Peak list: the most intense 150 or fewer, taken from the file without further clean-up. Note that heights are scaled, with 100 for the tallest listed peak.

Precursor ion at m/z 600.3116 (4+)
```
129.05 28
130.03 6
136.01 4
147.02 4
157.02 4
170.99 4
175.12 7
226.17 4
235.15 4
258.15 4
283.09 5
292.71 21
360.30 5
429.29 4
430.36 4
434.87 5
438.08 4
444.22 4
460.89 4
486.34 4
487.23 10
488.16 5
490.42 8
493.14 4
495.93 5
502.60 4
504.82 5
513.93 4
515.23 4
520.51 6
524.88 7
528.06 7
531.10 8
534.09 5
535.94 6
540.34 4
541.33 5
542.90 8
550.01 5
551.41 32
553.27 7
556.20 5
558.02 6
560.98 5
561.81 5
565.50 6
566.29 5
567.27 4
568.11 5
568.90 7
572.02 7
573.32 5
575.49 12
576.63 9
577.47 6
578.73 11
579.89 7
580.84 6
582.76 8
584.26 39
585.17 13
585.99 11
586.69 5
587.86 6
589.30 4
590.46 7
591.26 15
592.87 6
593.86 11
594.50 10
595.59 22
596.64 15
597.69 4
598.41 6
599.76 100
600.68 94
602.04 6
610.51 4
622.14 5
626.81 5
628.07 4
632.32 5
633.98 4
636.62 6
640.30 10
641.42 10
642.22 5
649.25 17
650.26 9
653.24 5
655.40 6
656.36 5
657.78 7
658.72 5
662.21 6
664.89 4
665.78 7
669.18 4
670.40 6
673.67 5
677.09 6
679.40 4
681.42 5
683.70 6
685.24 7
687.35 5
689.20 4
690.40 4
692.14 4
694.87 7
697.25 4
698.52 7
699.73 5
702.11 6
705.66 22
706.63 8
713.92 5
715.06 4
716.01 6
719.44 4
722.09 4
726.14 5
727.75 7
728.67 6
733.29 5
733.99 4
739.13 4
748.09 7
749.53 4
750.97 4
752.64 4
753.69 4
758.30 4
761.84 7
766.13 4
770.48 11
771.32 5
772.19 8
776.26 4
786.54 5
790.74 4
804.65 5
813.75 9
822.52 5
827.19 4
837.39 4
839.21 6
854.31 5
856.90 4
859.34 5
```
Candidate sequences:
* KAEDAKPQTQAELESSTPPSKR, 99%
Modifications: none
Elemental formula: C100H168N30O38
Error: +1.5 ppm
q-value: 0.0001
Protein's organism: Drosophila melanogaster
Precursor neutral mass: 2397.217 Da
Stretches of unproven order: K1-D4, K6-Q8, T9-E12, S15-T17, P19-K21
Explained peaks: 175.12 y1, 292.71 y5²⁺, 444.22 b4, 487.23 y4, 515.23 b5, 551.41 y10²⁺, 584.26 y5, 585.17 y5 13C, 649.25 b12²⁺, 705.66 b13²⁺, 766.13 y14²⁺, 859.34 y8

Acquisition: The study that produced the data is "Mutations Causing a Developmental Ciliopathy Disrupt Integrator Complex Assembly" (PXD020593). Species in the dataset: Drosophila melanogaster and Homo sapiens. Sample details: strain: S2. Proteolysis was carried out with trypsin. Acquisition was done on Orbitrap Fusion. Expect fragment mass errors of up to 0.5 m/z.